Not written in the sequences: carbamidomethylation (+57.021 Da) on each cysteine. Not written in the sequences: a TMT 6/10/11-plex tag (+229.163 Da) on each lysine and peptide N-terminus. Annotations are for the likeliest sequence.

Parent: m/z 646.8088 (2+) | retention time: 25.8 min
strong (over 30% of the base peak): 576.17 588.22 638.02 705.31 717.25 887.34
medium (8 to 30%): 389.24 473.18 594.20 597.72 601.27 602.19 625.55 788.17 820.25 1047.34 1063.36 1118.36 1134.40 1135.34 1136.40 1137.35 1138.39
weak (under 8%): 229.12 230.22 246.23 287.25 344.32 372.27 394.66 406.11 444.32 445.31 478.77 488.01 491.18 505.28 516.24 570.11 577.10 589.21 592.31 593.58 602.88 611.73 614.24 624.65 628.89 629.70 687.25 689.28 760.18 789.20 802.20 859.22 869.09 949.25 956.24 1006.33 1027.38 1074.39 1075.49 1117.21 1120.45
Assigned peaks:
406.11 → y(3)
505.28 → y(4)
576.17 → y(5)
705.31 → y(6)
820.25 → y(7)
949.25 → y(8)
1006.33 → y(9)
287.25 → b(1)
473.18 → b(3)
588.22 → b(4)
717.25 → b(5)
788.17 → b(6)
887.34 → b(7)
1047.34 → b(8)
1118.36 → b(9)
687.25 → y(6)-H2O
802.20 → y(7)-H2O
570.11 → b(4)-H2O
689.28 → a(5)
638.02 → precursor-H2O^2
577.10 → y(5) iso1
589.21 → b(4) iso1
789.20 → b(6) iso1
First choice: GGEDEAVCAR - 99%
Formula: C48[13C]4H86N15[15N]O20S
Calculated mass: 1291.6030 Da
Precursor error: +0.1 ppm
Protein's organism: Mus musculus
Observed mass: 1291.603 Da
Order taken from the database: none

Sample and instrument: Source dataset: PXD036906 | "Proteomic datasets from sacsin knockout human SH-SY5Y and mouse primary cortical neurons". The sample was taken from Mus musculus. Digested with trypsin. Method used for fragmentation: CID. Fragments were measured at unit resolution, so match them within 0.5 m/z.